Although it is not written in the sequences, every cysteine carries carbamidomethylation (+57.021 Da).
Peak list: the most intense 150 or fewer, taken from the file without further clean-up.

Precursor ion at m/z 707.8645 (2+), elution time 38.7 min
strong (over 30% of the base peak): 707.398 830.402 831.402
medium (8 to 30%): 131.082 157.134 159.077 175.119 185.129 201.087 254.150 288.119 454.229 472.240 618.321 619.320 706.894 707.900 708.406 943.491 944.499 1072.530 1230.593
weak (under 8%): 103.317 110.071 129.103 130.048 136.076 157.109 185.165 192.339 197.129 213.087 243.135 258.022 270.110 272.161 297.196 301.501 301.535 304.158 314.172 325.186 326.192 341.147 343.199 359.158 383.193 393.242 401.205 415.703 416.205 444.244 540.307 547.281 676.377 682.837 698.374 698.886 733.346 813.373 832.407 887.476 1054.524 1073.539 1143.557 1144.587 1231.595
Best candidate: ALSAELPDASGVER (confidence 99%)
Elemental formula: C59H99N17O23
Precursor error: +3.2 ppm
Intensity explained: 73%
Bond coverage: 10 of 13
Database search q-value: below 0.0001
Neutral mass: 1413.714 Da
Residues the ladder does not order: A1-L2, S10-V12
Marked peaks:
175.12	y1
304.16	y2
547.28	y5
618.32	y6
733.35	y7
830.40	y8
415.70	y8^2
943.49	y9
1072.53	y10
1143.56	y11
1230.59	y12
185.13	b2
272.16	b3
343.20	b4
472.24	b5
157.11	y1-H2O
813.37	y8-NH3
1054.52	y10-H2O
254.15	b3-H2O
325.19	b4-H2O
454.23	b5-H2O
157.13	a2
444.24	a5
131.08	int(SA-CO)
159.08	int(SA)
201.09	int(AE)
213.09	int(PD)
243.14	int(EL)
270.11	int(SAE-H2O)
288.12	int(SAE)
314.17	int(AEL)
401.21	int(LSAE)
326.19	b4-H2O iso1
416.21	y8^2 iso1
619.32	y6 iso1
831.40	y8 iso1
832.41	y8 iso2
944.50	y9 iso1
1073.54	y10 iso1
1231.60	y12 iso1

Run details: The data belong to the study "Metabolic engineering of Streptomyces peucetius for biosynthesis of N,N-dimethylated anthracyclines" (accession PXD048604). Sample source (organism): Streptomyces peucetius subsp. caesius. Proteolysis was carried out with trypsin. Fragmentation: HCD; instrument: Q Exactive HF.